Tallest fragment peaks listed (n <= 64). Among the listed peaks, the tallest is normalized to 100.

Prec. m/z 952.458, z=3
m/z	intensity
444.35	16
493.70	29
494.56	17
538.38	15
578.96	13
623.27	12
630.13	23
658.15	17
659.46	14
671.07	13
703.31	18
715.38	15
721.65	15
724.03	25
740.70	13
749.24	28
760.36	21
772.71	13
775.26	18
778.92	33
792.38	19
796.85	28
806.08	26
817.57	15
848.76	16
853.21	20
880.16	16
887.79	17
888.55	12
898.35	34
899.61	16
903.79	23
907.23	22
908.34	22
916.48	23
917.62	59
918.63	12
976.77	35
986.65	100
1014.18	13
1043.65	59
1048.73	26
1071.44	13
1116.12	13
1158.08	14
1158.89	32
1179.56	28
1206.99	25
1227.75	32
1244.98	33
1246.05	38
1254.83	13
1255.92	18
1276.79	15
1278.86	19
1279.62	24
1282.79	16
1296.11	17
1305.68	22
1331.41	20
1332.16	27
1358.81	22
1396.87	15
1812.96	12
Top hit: FRGAGTTSSTDSLDTLSN[Deamidated]GPEGC[Carbamidomethyl]VVVAR
Assignment confidence: 90%
Other contenders: none
PTMs: deamidation on N18 and carbamidomethylation on C23
Theoretical neutral mass: 2854.3403 Da
Source protein: Neurofilament heavy polypeptide (NEFH, A0AAA9TL86)
Protein positions: 63-90
Organism: Bos taurus
Assignments:
444.35	y4
986.65	y9
1043.65	y10 +G
1158.89	y11 +N[Deamidated]
1246.05	y12 +S
1358.81	y13 +L
1276.79	y26^2
903.79	y27^3 +R
1396.87	b14
806.08	b16^2 +TL
1812.96	b18 +SN[Deamidated]
907.23	b18^2
1048.73	b21^2 +GPE
1206.99	b24^2 +GC[Carbamidomethyl]V
1305.68	b26^2 +VV
1227.75	y12-H2O
740.70	b15-H2O^2
898.35	b18-H2O^2

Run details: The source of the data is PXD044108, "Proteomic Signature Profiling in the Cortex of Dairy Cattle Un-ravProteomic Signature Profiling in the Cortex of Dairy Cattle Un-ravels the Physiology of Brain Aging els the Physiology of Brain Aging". Organism(s): Bos taurus. Recorded for this sample: material: brain cortex; health: healthy; treatment: aged (16-24 years). Enzyme used for proteolysis: trypsin. How were the spectra acquired? On LTQ Orbitrap, using CID. Expect fragment mass errors of up to 0.5 m/z.